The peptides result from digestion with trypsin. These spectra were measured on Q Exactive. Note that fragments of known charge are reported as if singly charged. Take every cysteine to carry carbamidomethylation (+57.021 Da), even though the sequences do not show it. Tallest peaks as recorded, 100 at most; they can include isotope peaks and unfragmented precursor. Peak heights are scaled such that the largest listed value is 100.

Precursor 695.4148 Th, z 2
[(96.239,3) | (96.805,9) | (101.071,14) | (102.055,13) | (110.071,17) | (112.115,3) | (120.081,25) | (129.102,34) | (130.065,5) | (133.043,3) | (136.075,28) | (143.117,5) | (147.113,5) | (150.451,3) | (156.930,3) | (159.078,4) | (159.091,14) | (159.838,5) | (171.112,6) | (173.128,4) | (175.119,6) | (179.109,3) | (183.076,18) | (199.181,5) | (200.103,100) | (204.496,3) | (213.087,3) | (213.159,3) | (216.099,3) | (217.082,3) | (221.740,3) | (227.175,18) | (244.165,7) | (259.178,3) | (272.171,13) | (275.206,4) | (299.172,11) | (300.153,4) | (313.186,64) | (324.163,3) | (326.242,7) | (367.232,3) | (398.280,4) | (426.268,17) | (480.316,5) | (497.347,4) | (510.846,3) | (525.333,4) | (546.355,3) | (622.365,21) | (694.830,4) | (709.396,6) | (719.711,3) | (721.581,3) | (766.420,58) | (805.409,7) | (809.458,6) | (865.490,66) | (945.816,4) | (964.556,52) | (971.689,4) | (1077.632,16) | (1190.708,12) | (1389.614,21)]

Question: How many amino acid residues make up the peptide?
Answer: Number of residues: 14.

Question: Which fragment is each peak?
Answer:
ion	m/z
imm Q	101.071
y1	175.119
b2-NH3	183.076
internal LL-CO	199.181
b2	200.103
internal LV	213.159
internal LL	227.175
y2	272.171
b3	313.186
internal LLV	326.242
b4	426.268
a5	497.347
b5	525.333
y6	622.365
y7	709.396
y8	766.420
y9	865.490
y10	964.556
y11	1077.632
y12	1190.708

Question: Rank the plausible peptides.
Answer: AQLLVVGSPGPVPR
Probability: 0.99

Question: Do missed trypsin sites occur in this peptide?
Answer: None present.

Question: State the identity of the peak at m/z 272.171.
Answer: The peak at m/z 272.171 belongs to y2, i.e. the last 2 residues (PR), charge 1+.